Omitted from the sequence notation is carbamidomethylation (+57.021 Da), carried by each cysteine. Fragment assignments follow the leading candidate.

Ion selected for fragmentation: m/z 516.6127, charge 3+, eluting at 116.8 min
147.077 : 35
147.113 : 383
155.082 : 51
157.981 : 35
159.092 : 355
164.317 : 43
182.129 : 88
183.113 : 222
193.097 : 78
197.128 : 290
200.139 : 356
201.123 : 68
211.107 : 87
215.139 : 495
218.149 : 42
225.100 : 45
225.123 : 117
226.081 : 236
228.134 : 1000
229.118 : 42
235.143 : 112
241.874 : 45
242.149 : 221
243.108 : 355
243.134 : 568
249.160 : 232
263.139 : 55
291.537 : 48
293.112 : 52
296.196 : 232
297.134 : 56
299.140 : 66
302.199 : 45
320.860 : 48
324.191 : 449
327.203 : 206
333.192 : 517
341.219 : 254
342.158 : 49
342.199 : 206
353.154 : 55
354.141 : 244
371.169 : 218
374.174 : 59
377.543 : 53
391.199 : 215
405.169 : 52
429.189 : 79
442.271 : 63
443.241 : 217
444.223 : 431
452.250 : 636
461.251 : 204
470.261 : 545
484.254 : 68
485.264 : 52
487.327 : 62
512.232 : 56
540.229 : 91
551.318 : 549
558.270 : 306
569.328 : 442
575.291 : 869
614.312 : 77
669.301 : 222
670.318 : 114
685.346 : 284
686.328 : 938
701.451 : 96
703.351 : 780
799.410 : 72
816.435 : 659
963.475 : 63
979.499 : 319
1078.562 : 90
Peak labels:
* 147.113 = y1 +K
* 333.192 = y2 +W
* 461.251 = y3 +Q
* 575.291 = y4 +N
* 703.351 = y5 +Q
* 816.435 = y6 +L
* 979.499 = y7 +Y
* 1078.562 = y8 +V
* 243.134 = b2 +EL
* 342.199 = b3 +V
* 470.261 = b4 +Q
* 569.328 = b5 +V
* 443.241 = y3-H2O
* 444.223 = y3-NH3
* 558.270 = y4-NH3
* 686.328 = y5-NH3
* 799.410 = y6-NH3
* 225.123 = b2-H2O
* 324.191 = b3-H2O
* 452.250 = b4-H2O
* 551.318 = b5-H2O
* 215.139 = a2
* 200.139 = int. VQ-CO
* 228.134 = int. VQ
* 235.143 = int. VY-CO
* 242.149 = int. LQ
* 243.108 = int. QN
* 263.139 = int. VY
* 327.203 = int. VQV
* 341.219 = int. LVQ
* 371.169 = int. QNQ
* 391.199 = int. QVY
* 429.189 = int. NQW
* 484.254 = int. LQNQ
* 159.092 = W immonium
Possible peptides: {"ELVQVYLQNQWK": "99%"}
Modified residues: none
Chemical formula: C72H110N18O20
Monoisotopic mass: 1546.8144 Da
Precursor error: +1.2 ppm
Explained intensity: 77%
Backbone bonds with an ion: 10 of 11
Measured neutral mass: 1546.816 Da
Stretches of unproven order: E1-L2

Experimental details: Recorded for this sample: organism: Bdellovibrio bacteriovorus; material: cells; extract: whole cell extract; method: Q Exactive, HCD, 120 min gradient. The digesting enzyme was trypsin. Fragmentation by HCD.